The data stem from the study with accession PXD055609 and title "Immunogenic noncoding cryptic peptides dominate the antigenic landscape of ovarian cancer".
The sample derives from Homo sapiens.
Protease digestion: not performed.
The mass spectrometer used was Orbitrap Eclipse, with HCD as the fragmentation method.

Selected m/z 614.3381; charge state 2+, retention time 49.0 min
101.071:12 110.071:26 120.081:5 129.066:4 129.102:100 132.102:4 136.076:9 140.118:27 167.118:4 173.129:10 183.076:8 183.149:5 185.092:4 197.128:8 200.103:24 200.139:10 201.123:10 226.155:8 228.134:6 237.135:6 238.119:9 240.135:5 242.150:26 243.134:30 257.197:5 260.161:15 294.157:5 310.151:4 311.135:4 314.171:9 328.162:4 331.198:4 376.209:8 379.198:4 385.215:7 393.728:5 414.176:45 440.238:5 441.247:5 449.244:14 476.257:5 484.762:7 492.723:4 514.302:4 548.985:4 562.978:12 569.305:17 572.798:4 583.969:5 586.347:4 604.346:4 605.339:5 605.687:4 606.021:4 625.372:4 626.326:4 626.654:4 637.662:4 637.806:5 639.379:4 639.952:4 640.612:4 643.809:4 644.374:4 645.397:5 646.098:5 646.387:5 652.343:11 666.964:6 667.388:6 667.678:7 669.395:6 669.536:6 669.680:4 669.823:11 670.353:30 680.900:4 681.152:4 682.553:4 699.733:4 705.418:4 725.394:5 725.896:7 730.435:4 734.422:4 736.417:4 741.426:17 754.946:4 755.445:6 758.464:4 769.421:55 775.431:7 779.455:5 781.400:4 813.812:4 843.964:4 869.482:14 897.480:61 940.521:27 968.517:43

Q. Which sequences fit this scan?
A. SPREVTVQAQL
ID confidence: high

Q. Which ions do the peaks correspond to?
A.
m/z 101.071: imm(Q)
m/z 132.102: y1
m/z 185.092: b2
m/z 242.150: y2-H2O
m/z 243.134: y2-NH3
m/z 260.161: y2
m/z 314.171: y3-NH3
m/z 328.162: int. QAQ
m/z 331.198: y3
m/z 376.209: b7-H2O++
m/z 385.215: b7++
m/z 440.238: b8-H2O++
m/z 441.247: y4-H2O
m/z 449.244: b8++
m/z 484.762: b9++
m/z 569.305: b5
m/z 605.339: prec-H2O++
m/z 652.343: b6-H2O
m/z 670.353: b6
m/z 741.426: a7
m/z 769.421: b7
m/z 869.482: y8-H2O
m/z 897.480: b8
m/z 940.521: a9
m/z 968.517: b9

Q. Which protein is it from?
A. C3 and PZP-like alpha-2-macroglobulin domain-containing protein 8 (CPAMD8, Q8IZJ3), residues 56 to 66.

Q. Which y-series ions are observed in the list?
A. y1, y2 and y3.